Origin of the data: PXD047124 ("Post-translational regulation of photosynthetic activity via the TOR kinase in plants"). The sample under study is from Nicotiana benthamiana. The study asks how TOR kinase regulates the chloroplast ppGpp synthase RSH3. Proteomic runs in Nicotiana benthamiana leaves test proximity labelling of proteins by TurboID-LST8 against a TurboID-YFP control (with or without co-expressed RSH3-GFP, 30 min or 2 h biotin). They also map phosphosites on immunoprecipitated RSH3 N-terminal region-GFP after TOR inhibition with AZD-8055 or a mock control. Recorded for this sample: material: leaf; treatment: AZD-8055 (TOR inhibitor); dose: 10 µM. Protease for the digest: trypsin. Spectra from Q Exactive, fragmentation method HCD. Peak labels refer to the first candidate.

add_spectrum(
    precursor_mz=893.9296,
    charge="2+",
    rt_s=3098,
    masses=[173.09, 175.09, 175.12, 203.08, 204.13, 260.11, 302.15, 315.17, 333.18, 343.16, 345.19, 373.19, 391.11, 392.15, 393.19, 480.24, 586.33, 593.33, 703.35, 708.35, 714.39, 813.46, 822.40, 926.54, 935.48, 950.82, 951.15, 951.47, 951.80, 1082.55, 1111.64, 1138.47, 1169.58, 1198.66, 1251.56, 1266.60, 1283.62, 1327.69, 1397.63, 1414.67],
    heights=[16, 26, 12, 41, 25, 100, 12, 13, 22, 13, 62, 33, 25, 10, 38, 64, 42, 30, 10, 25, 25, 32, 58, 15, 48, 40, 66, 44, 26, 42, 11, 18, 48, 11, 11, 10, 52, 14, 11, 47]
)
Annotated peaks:
204.13  y1 +K[+57.0215]
333.18  y2 +E
480.24  y3 +F
593.33  y4 +I
708.35  y5 +D
822.40  y6 +N
935.48  y7 +I
1082.55  y8 +F
1169.58  y9 +S
1283.62  y10 +N
1414.67  y11 +M
203.08  b2 +AM
260.11  b3 +G
373.19  b4 +I
315.17  y2-H2O
1266.60  y10-NH3
1397.63  y11-NH3
175.09  a2
345.19  a4
302.15  internal-MGI
343.16  internal-IND
Match: AMGIMNSFINDIFEK[+57.0215]
Match probability: 65%
Close rivals: AMGIMNSFINDIFE[+57.0215]K [10%]
Localization is not certain.
Neutral mass: 1785.845 Da